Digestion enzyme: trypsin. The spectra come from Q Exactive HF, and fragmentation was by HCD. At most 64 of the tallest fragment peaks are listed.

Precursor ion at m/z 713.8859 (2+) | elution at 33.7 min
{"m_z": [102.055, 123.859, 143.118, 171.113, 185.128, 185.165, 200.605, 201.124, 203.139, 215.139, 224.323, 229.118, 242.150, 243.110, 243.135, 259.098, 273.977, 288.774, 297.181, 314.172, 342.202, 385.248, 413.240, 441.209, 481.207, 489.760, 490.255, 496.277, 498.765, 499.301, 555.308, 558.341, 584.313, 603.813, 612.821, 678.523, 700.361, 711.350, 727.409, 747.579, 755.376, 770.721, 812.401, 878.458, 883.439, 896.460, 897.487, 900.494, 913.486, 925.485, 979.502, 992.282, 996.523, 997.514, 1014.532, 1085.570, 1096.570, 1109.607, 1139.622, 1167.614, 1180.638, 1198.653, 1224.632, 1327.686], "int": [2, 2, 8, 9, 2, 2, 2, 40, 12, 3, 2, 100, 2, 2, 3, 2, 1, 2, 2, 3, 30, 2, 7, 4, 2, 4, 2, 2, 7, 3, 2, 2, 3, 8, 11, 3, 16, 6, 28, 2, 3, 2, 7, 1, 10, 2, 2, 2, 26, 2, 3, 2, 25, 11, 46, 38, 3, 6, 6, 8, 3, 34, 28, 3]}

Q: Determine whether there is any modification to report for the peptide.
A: No.

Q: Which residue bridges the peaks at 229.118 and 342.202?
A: That is a gap of 113.084, so it matches leucine or isoleucine (L/I) (residue mass 113.084).

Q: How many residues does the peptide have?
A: A total of 15 residues.

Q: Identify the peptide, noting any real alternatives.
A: {"VELATGRPGTNAGLA": "99%"}

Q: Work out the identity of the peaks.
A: 102.055 E immonium | 143.118 int. GL-CO | 171.113 int. GL | 185.128 y2-H2O+ | 201.124 a2+ | 203.139 y2+ | 215.139 int. EL-CO | 229.118 b2+ | 242.150 y3-H2O+ | 243.110 int. NAG | 243.135 int. EL | 314.172 int. ELA | 342.202 b3+ | 385.248 a4+ | 413.240 b4+ | 441.209 int. PGTNA | 496.277 b5-H2O+ | 498.765 y11-H2O++ | 584.313 b12++ | 603.813 b13-H2O++ | 612.821 b13++ | 700.361 y8+ | 727.409 b7+ | 896.460 y10-NH3+ | 913.486 y10+ | 996.523 y11-H2O+ | 997.514 y11-NH3+ | 1014.532 y11+ | 1085.570 y12+ | 1096.570 b11+ | 1139.622 a12+ | 1167.614 b12+ | 1180.638 y13-H2O+ | 1198.653 y13+ | 1224.632 b13+ | 1327.686 y14+

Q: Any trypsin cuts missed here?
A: Missed sites: 0.

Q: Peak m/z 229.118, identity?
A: The peak at m/z 229.118 comes from b2+, that is, the first 2 residues (VE), charge 1+.